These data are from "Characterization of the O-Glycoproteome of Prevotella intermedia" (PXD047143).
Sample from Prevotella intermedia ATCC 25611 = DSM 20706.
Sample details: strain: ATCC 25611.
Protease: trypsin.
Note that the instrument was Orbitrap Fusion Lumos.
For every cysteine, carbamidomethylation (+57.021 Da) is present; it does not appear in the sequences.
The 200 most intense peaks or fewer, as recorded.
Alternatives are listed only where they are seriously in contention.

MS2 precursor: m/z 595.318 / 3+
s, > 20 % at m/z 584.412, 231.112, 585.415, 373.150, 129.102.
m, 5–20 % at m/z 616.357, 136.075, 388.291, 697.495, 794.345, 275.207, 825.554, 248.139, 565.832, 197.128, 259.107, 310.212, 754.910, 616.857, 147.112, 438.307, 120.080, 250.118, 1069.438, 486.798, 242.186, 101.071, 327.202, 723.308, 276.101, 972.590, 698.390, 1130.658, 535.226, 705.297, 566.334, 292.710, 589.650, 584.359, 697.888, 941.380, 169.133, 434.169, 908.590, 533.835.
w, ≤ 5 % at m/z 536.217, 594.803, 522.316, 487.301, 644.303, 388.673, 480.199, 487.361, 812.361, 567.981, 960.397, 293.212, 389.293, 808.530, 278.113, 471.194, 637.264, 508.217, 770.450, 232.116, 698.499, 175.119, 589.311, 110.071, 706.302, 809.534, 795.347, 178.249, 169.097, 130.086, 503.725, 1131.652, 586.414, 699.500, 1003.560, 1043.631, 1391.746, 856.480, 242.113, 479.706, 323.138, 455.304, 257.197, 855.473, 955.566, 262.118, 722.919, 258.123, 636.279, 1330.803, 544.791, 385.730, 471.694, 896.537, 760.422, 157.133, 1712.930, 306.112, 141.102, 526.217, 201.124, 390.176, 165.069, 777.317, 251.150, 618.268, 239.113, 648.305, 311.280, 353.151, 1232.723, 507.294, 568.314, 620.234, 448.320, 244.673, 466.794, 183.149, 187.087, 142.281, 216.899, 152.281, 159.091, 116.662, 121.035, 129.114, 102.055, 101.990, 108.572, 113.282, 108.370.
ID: QFNYTSAM[+15.9949]QIPVLKK, 99%
Modifications: oxidation on M8; Molecular formula: C81H130N20O23S; Calculated monoisotopic mass: 1782.9338 Da; Intensity explained: 73%; Bonds covered: 13 of 14; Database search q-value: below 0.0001; Neutral mass: 1782.932 Da
Assignments: 147.112 -> y1, 275.207 -> y2, 388.291 -> y3, 487.361 -> y4, 584.412 -> y5, 292.710 -> y5²⁺, 697.495 -> y6, 825.554 -> y7, 972.590 -> y8, 486.798 -> y8²⁺, 1043.631 -> y9, 522.316 -> y9²⁺, 1130.658 -> y10, 565.832 -> y10²⁺, 616.357 -> y11²⁺, 697.888 -> y12²⁺, 754.910 -> y13²⁺, 390.176 -> b3, 812.361 -> b7, 129.102 -> y1-H2O, 130.086 -> y1-NH3, 257.197 -> y2-H2O, 808.530 -> y7-NH3, 908.590 -> y8-CH4SO, 955.566 -> y8-NH3, 533.835 -> y10-CH4SO²⁺, 584.359 -> y11-CH4SO²⁺, 258.123 -> b2-H2O, 259.107 -> b2-NH3, 373.150 -> b3-NH3, 535.226 -> b4-H2O, 536.217 -> b4-NH3, 636.279 -> b5-H2O, 637.264 -> b5-NH3, 723.308 -> b6-H2O, 794.345 -> b7-H2O, 941.380 -> b8-H2O, 1069.438 -> b9-H2O, 101.071 -> a1, 248.139 -> a2, 589.311 -> parent-H2O³⁺, 169.133 -> internal-PV-CO, 197.128 -> internal-PV, 242.186 -> internal-LK, 250.118 -> internal-NY-CO, 262.118 -> internal-FN, 276.101 -> internal-M[+15.9949]Q, 278.113 -> internal-NY, 306.112 -> internal-SAM[+15.9949], 310.212 -> internal-IPV, 434.169 -> internal-SAM[+15.9949]Q, 438.307 -> internal-PVLK, 120.080 -> immonium F, 136.075 -> immonium Y, 293.212 -> y5²⁺ M+1, 389.293 -> y3 M+1, 487.301 -> y8²⁺ M+1, 566.334 -> y10²⁺ M+1, 585.415 -> y5 M+1, 586.414 -> y5 M+2, 589.650 -> parent-H2O³⁺ M+1, 616.857 -> y11²⁺ M+1, 698.390 -> y12²⁺ M+1, 698.499 -> y6 M+1, 699.500 -> y6 M+2, 795.347 -> b7-H2O M+1, 809.534 -> y7-NH3 M+1, 1131.652 -> y10 M+1